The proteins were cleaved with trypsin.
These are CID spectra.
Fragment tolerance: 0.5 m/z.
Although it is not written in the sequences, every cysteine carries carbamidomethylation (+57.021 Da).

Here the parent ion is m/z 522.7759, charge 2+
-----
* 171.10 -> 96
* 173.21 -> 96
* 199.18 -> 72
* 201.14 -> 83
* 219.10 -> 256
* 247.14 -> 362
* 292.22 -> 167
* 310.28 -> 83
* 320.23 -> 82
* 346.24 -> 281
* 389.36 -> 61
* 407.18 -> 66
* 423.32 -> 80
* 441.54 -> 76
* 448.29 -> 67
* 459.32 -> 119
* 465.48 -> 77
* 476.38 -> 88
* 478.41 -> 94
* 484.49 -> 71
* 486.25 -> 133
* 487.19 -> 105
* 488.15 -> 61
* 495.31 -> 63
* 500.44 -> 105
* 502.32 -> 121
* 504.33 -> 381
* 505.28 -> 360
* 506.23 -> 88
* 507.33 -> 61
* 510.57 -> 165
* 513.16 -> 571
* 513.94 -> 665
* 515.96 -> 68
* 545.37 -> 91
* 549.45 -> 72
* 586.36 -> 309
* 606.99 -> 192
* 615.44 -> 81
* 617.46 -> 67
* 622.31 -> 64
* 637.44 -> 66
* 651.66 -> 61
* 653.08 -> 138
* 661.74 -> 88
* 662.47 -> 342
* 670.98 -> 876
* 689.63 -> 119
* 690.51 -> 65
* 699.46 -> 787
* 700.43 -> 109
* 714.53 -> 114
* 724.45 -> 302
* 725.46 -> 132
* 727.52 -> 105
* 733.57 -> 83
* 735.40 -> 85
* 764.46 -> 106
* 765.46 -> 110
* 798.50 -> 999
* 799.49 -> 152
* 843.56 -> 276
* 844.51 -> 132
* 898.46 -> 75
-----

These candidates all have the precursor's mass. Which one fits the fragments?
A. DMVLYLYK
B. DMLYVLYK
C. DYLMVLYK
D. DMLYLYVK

Choice A (DMVLYLYK).

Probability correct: 99%
Fragment annotation: 310.28 [y2], 423.32 [y3], 586.36 [y4], 699.46 [y5], 798.50 [y6], 465.48 [y7++], 247.14 [b2], 346.24 [b3], 459.32 [b4], 622.31 [b5], 735.40 [b6], 898.46 [b7], 292.22 [y2-H2O], 219.10 [a2], 513.94 [precursor-H2O++], 700.43 [y5 isotope], 799.49 [y6 isotope]